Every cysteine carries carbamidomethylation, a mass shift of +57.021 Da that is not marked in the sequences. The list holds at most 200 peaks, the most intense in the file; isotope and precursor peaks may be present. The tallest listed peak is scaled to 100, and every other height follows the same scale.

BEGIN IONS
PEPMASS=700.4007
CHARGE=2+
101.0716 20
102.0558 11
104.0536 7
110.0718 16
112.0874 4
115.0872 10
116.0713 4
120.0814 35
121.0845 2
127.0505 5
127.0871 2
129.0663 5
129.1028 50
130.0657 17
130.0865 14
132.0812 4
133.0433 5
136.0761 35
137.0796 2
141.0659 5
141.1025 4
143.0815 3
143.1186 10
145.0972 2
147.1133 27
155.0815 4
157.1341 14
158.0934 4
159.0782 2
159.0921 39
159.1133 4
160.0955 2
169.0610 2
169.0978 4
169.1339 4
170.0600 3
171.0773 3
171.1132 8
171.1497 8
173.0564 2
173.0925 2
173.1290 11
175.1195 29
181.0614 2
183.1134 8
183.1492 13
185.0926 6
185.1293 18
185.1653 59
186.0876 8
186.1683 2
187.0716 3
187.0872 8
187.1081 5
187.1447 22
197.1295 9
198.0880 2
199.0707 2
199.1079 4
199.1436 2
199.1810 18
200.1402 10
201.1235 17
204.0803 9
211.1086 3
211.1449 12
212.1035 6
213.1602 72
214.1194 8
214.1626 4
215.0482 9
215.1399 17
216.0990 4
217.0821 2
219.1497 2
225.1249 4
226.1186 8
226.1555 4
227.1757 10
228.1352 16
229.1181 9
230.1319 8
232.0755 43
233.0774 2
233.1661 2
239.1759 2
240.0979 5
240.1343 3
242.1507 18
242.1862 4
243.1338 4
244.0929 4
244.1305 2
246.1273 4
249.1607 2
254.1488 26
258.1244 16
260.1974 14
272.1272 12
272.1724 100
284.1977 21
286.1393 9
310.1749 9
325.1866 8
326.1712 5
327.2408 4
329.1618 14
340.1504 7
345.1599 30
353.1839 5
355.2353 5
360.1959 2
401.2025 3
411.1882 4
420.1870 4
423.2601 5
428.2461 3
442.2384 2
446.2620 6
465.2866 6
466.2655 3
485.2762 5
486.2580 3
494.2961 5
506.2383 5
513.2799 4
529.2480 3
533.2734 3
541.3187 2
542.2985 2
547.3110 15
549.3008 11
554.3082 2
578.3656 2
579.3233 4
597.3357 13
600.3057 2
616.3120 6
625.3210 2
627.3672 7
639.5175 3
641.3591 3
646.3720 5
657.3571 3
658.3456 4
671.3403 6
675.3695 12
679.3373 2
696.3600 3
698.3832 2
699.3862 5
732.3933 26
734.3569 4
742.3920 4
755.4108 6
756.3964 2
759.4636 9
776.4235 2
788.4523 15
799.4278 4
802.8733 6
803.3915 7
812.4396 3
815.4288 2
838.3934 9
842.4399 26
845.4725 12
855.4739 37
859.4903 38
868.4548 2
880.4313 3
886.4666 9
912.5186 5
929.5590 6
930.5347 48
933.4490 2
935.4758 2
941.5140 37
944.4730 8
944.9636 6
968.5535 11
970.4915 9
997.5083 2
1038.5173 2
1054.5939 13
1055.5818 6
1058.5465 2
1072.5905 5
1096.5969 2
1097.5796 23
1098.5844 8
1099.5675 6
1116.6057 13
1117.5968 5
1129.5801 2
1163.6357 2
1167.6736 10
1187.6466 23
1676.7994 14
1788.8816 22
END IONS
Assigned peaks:
  147.11 y1 +K
  260.20 y2 +I
  446.26 y4 +AD
  547.31 y5 +T
  675.37 y6 +Q
  788.45 y7 +L
  859.49 y8 +A
  930.53 y9 +A
  1116.61 y10 +W
  1187.65 y11 +A
  213.16 b2 +VL
  284.20 b3 +A
  541.32 b5 +WA
  129.10 y1-H2O
  130.09 y1-NH3
  242.19 y2-H2O
  657.36 y6-H2O
  658.35 y6-NH3
  912.52 y9-H2O
  185.17 a2
  329.16 internal AWA
  401.20 internal TADI
  101.07 imm Q
  159.09 imm W
  160.10 imm W iso1
  186.17 a2 iso1
  214.16 b2 iso1
Assignment: VLAWAALQTADIK
Assignment confidence: 0.99
Runners-up: none
Formula: C65H106N16O18
Calculated mass: 1398.7871 Da
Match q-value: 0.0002
Protein match: Uncharacterized protein (Tb11.01.7630, Q381I7)
Residues: 713-725
Species: Trypanosoma brucei
Neutral mass: 1398.787 Da

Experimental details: Sample organism: Trypanosoma brucei. Experimental condition: material: cells; time: bloodstream form. Protein cleavage by trypsin. The mass spectrometer used for acquisition was Q Exactive. The peak lists were processed by MaxQuant, which moves fragments of known charge to their 1+ m/z.